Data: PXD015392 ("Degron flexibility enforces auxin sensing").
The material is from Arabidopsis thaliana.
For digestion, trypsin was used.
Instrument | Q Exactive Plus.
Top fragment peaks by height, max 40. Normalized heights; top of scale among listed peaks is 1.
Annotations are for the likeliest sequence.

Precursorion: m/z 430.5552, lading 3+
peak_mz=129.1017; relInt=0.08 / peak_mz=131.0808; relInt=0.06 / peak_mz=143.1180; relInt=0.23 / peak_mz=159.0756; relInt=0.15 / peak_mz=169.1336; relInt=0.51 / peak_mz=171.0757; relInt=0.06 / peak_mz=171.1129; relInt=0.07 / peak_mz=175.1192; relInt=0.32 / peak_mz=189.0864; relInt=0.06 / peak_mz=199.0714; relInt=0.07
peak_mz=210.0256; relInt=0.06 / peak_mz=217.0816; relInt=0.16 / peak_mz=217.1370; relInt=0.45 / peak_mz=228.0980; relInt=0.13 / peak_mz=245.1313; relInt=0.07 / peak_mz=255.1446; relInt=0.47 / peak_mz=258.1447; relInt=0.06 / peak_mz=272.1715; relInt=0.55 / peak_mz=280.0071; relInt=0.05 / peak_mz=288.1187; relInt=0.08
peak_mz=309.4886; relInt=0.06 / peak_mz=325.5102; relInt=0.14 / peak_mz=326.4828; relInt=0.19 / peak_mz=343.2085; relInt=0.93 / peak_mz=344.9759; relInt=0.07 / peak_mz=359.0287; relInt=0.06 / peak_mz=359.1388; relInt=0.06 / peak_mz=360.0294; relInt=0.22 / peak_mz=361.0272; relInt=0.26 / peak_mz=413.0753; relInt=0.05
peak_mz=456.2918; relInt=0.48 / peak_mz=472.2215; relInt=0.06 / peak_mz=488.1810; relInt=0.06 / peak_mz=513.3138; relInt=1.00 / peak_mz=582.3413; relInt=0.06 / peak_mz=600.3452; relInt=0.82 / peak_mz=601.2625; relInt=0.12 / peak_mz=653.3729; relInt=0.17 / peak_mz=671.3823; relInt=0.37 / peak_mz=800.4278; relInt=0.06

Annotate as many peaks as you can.
175.1192 y1 +R | 272.1715 y2 +P | 343.2085 y3 +A | 456.2918 y4 +L | 513.3138 y5 +G | 600.3452 y6 +S | 671.3823 y7 +A | 800.4278 y8 +E | 245.1313 b2 +IM | 255.1446 y2-NH3 | 582.3413 y6-H2O | 653.3729 y7-H2O | 472.2215 b5-H2O | 601.2625 b6-H2O | 217.1370 a2 | 131.0808 internal GT-CO | 143.1180 internal GL-CO | 159.0756 internal GT | 171.0757 internal TS-H2O | 171.1129 internal GL | 189.0864 internal TS | 199.0714 internal SE-H2O | 217.0816 internal SE | 258.1447 internal SGL | 288.1187 internal SEA

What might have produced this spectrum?
IMGTSEASGLAPR (firm, 99%)

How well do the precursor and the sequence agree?
The m/z should be 430.5555 in theory, so the error is -0.6 ppm.

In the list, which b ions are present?
b2.

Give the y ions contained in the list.
y1, y2, y3, y4, y5, y6, y7 and y8.